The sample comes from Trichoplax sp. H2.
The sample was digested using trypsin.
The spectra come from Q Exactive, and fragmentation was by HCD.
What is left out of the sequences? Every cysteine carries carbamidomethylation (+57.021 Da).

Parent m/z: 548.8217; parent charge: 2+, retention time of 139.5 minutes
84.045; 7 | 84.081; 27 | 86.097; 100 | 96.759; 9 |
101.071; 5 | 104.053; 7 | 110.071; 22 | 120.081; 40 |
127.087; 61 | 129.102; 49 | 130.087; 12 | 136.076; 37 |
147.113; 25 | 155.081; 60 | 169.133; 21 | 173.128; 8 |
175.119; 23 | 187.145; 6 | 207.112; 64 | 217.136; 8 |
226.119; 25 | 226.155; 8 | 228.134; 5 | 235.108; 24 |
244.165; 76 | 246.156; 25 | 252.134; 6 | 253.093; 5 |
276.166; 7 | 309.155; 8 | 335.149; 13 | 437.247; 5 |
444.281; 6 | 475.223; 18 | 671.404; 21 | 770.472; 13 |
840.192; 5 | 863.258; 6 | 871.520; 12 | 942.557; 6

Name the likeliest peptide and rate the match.
GPATVQVSIPK - high

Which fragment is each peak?
84.045: imm Q-NH3, 84.081: imm K-NH3, 86.097: imm L/I, 101.071: imm Q, 127.087: a2, 129.102: y1-H2O, 130.087: y1-NH3, 147.113: y1, 155.081: b2, 226.119: b3, 226.155: y2-H2O, 228.134: internal VQ, 244.165: y2, 309.155: b4-H2O, 444.281: y4, 671.404: y6, 770.472: y7, 871.520: y8, 942.557: y9